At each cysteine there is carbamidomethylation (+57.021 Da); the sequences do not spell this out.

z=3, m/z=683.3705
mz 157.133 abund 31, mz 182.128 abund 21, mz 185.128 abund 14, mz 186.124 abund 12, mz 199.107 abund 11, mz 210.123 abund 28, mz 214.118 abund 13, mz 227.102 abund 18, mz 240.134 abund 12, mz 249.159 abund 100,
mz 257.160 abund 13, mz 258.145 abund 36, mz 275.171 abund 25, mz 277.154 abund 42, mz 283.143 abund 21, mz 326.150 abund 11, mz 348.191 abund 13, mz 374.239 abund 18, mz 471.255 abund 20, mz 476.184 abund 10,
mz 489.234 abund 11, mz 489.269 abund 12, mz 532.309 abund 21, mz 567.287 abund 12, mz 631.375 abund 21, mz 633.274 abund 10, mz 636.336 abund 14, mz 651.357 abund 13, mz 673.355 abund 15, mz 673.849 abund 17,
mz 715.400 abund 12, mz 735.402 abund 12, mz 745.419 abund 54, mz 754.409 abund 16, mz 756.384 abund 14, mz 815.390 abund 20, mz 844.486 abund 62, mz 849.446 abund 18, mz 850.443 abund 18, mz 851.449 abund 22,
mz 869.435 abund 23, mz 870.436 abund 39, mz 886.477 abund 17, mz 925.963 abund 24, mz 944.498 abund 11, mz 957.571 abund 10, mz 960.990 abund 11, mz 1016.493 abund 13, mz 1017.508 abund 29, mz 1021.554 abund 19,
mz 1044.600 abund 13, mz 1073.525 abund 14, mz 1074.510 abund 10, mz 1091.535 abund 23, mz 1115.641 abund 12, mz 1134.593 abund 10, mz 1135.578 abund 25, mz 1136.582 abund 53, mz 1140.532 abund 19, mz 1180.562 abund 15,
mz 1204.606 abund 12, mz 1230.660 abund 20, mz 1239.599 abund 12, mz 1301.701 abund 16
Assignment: YLLDNKADASIVNVKEQK 0.99
Theoretical neutral mass: 2047.0950 Da; Error: -2.6 ppm; Intensity explained: 45%; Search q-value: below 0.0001; Protein: Ankyrin (Fjoh_0898, A5FLJ0); Measured neutral mass: 2047.090 Da; Order taken from the database: Y1-L2, L3-N5, K15-E16, Q17-K18
What each peak is: 186.12 (int(VN-CO)); 214.12 (int(VN)); 249.16 (a2); 257.16 (y2-H2O); 258.15 (y2-NH3); 275.17 (y2); 277.15 (b2); 471.26 (int(LDNK)); 532.31 (y4); 631.38 (y5); 651.36 (y12++); 715.40 (y13++); 745.42 (y6); 844.49 (y7); 886.48 (y16++); 957.57 (y8); 1044.60 (y9); 1073.53 (b10-H2O); 1074.51 (b10-NH3); 1091.54 (b10); 1115.64 (y10); 1204.61 (b11); 1230.66 (y11); 1301.70 (y12)

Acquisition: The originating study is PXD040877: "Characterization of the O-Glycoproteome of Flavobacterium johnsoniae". This sample is of Flavobacterium johnsoniae UW101 origin. Conditions of this sample: strain: UW101; extract: SDS-PAGE gel bands, trypsin digest. Digestion of the proteins employed trypsin. The spectra were recorded on Orbitrap Fusion Lumos.